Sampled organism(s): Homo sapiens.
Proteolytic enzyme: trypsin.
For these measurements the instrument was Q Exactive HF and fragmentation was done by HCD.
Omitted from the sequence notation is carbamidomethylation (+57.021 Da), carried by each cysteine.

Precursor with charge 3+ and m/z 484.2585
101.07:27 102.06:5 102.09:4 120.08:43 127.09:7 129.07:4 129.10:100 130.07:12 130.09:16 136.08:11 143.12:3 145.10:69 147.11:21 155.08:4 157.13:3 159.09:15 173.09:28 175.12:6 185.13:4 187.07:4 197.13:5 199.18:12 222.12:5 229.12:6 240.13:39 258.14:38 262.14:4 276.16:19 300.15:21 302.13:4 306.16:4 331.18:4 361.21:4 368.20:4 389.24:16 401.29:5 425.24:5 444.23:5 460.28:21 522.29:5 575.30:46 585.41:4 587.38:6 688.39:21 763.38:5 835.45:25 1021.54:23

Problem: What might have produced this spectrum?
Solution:
1. TAEKWFLDALEK	0.99

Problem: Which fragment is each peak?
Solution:
102.06 → imm E
120.08 → imm F
129.10 → y1-H2O
130.09 → y1-NH3
145.10 → a2
147.11 → y1
155.08 → b2-H2O
157.13 → internal-AL-CO
159.09 → imm W
173.09 → b2
185.13 → internal-AL
187.07 → internal-DA
229.12 → internal-LD
258.14 → y2-H2O
276.16 → y2
300.15 → internal-LDA
302.13 → b3
389.24 → y3
444.23 → internal-EKW
460.28 → y4
575.30 → y5
688.39 → y6
835.45 → y7
1021.54 → y8